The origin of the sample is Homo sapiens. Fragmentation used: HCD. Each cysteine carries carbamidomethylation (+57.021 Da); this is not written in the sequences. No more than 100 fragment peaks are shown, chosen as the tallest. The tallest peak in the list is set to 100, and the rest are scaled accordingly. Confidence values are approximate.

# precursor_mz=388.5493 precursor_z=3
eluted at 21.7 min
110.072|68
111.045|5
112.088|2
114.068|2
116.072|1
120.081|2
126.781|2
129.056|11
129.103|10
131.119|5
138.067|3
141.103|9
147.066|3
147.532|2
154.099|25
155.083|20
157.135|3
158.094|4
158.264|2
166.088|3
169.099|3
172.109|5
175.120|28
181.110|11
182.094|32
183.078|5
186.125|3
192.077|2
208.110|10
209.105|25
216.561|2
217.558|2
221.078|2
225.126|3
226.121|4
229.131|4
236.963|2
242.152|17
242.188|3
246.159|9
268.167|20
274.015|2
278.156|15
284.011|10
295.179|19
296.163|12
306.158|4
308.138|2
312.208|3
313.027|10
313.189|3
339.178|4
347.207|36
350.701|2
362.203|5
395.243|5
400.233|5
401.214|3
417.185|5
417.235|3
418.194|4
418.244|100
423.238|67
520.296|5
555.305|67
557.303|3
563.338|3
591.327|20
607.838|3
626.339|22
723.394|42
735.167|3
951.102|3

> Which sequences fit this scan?
1. QAIQPAHATAR | very strong, 99%

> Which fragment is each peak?
175.120: y1
246.159: y2
347.207: y3
418.244: y4
555.305: y5
278.156: y5^2+
626.339: y6
723.394: y7
362.203: y7^2+
313.189: b3
158.094: y1-NH3
229.131: y2-NH3
400.233: y4-H2O
401.214: y4-NH3
182.094: b2-H2O
183.078: b2-NH3
295.179: b3-H2O
296.163: b3-NH3
423.238: b4-H2O
520.296: b5-H2O
591.327: b6-H2O
172.109: a2
141.103: int(PA-CO)
169.099: int(PA)
181.110: int(AH-CO)
209.105: int(AH)
226.121: int(QP)
242.152: int(IQ)
306.158: int(PAH)
110.072: H immonium
112.088: R-NH3 immonium